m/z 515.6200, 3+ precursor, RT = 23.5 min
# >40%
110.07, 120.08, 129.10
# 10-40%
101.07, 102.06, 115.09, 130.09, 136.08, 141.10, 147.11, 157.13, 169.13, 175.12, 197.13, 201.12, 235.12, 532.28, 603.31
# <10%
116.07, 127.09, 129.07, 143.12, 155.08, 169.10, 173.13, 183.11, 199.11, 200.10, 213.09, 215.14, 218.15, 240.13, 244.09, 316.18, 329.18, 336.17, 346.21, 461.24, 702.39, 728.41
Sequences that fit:
1. TPHPVLTPVAAN(+0.98)QAK, probability 0.95
Modifications: deamidation on N12
Explained intensity: 50%
Bond coverage: 8 of 14
Species: Homo sapiens
Precursor neutral mass: 1543.838 Da
Stretches of unproven order: T1-P2, P4-P8
Labelled peaks: y1 (147.11) | y2 (218.15) | y3 (346.21) | y4 (461.24) | y6 (603.31) | y7 (702.39) | b2 (199.11) | b3 (336.17) | y1-18 (129.10) | y1-17 (130.09) | y2-17 (201.12) | y3-17 (329.18) | b7-18 (728.41) | imm(Q) (101.07) | imm(H) (110.07)

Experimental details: The sample was obtained from Homo sapiens. Recorded for this sample: material: peripheral blood mononuclear cells; treatment: untreated control; extract: nuclear proteins; method: Q Exactive LC-MS/MS. Proteolysis was carried out with trypsin. Peptide fragmentation: HCD.